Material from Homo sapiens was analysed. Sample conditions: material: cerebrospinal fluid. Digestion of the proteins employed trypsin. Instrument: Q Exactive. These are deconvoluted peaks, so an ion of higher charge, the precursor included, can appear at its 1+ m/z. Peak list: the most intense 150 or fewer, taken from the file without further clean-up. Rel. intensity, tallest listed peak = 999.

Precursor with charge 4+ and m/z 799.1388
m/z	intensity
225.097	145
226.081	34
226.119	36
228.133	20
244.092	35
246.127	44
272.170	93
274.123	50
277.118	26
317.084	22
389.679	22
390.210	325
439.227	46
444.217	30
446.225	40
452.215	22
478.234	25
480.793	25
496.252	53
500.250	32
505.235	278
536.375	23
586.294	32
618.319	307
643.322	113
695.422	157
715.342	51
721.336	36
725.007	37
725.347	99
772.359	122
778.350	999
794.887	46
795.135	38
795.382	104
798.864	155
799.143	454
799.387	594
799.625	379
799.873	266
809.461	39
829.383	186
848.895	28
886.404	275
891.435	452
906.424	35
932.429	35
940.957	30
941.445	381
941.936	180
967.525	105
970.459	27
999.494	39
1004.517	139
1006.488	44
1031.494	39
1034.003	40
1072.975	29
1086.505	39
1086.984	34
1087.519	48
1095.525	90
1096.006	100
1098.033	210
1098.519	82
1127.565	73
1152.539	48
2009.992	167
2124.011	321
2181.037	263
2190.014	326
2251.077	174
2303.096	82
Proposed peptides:
- (+57.02)-HSTIFENLANKADRDQYELLC(+57.02)LDNTR	less likely
- H(+57.02)STIFENLANKADRDQYELLC(+57.02)LDNTR	less likely
- HSTIFE(+57.02)NLANKADRDQYELLC(+57.02)LDNTR	less likely
The fragments leave the site open.
Precursor neutral mass: 3192.526 Da
Peak annotations, taking the likeliest candidate:
y3 390.210
y4 505.235
y5 618.319
y6 778.350
y6^2 389.679
y7 891.435
y7^2 446.225
y8 1004.517
y15^2 941.445
y16 2009.992
y17 2124.011
y18^2 1098.033
b4 496.252
b5 643.322
b6 772.359
b7 886.404
b8 999.494
b8^2 500.250
b18 2190.014
b18^2 1095.525
b19 2303.096
y15-H2O^2 932.429
b4-H2O 478.234
b16-NH3^2 940.957
b18-H2O^2 1086.505
b18-NH3^2 1086.984
precursor-NH3^4 794.887
precursor^4 799.143
EN-H2O internal 226.081
NL internal 228.133
EN internal 244.092
LC(+57.02)-CO internal 246.127
LC(+57.02) internal 274.123
FE internal 277.118
precursor-NH3^4 M+1 795.135
precursor-NH3^4 M+2 795.382
precursor^4 M+1 799.387